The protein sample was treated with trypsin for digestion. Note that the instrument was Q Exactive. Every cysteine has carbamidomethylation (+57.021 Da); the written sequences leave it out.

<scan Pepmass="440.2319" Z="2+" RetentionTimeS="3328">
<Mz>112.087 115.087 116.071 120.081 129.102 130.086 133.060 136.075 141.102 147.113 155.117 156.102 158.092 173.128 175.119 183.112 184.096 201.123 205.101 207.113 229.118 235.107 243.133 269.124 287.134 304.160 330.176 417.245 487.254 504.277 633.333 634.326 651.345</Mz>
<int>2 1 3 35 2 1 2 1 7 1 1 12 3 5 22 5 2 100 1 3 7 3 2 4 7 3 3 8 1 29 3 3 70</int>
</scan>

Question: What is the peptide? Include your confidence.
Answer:
#1 DIFSIER: 0.99

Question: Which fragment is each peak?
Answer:
* 112.087 = immonium R-NH3
* 120.081 = immonium F
* 158.092 = y1-NH3
* 175.119 = y1
* 201.123 = a2
* 207.113 = internal-FS-CO
* 229.118 = b2
* 235.107 = internal-FS
* 243.133 = internal-IE
* 287.134 = y2-NH3
* 304.160 = y2
* 417.245 = y3
* 487.254 = y4-NH3
* 504.277 = y4
* 633.333 = y5-H2O
* 651.345 = y5